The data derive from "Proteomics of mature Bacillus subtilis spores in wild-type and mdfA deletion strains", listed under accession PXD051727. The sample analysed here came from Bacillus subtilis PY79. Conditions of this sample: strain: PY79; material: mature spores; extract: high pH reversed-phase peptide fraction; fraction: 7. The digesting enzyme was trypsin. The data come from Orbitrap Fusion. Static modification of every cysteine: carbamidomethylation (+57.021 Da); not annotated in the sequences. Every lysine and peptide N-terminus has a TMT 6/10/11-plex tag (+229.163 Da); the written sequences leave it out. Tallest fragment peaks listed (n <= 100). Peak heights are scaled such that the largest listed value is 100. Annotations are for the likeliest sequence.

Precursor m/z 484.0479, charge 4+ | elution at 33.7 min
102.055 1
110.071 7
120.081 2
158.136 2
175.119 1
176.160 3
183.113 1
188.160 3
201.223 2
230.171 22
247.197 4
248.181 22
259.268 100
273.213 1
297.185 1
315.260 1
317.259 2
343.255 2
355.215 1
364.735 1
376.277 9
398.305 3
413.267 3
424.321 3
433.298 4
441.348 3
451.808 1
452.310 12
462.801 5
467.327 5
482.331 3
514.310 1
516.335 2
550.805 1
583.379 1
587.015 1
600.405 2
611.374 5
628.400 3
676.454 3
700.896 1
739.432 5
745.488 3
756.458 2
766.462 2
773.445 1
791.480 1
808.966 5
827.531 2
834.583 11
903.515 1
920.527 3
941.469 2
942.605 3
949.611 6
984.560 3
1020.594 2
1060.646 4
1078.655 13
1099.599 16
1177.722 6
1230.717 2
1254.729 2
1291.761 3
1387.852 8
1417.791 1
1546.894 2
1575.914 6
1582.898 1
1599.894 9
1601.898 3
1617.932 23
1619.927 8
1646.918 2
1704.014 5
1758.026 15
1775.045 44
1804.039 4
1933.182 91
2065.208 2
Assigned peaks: y1 376.277 | y3 834.583 | y4 949.611 | y5 1078.655 | y6 1177.722 | b1 343.255 | b3 628.400 | b4 756.458 | b7 1099.599 | y5-H2O 1060.646 | y8-NH3 1417.791 | b2-NH3 482.331 | b3-NH3 611.374 | b4-NH3 739.432 | a1 315.260 | a3 600.405 | precursor 1933.182 | imm. E 102.055 | tag ion 230.171
Putative IDs:
1. LREQVEDTKK - near certain
Calculated mass: 1932.1613 Da
Mass error: +0.6 ppm
Matched intensity: 35%
Backbone bonds with an ion: 7 of 9
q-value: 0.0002
Protein match: Negative regulator of genetic competence ClpC/MecB (clpC, P37571)